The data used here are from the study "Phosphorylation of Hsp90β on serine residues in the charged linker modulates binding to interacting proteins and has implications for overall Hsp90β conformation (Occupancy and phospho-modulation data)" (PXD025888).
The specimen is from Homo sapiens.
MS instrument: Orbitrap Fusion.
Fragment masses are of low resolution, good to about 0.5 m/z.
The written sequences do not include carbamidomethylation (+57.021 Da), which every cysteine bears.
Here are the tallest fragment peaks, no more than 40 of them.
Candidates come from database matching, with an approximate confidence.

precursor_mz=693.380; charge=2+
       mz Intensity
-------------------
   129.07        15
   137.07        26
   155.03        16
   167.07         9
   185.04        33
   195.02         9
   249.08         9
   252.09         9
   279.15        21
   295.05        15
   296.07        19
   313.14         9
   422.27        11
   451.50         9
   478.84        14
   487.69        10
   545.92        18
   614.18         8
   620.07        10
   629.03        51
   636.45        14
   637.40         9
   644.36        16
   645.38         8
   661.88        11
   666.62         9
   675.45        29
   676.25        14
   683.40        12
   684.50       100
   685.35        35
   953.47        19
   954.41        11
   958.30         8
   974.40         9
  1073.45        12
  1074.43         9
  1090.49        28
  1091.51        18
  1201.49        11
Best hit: ER(+10)HGNVASLVQR(+10)
Posterior probability: 0.99
Chemical formula: C44[13C]12H96N14[15N]8O18 | Bonds covered: 7 of 11 | Species: Homo sapiens | Order not fixed by the main ion series: G4-V6, A7-L9
Peak assignments: 167.07 = y1-18, 185.04 = y1, 279.15 = b2-17, 295.05 = y2-18, 296.07 = b2, 313.14 = y2, 487.69 = b9(2+), 545.92 = y10(2+), 629.03 = y11(2+), 683.40 = y6, 684.50 = prec-18(2+), 953.47 = y9, 954.41 = y9+i, 974.40 = b9, 1073.45 = b10, 1074.43 = b10+i, 1090.49 = y10, 1091.51 = y10+i, 1201.49 = b11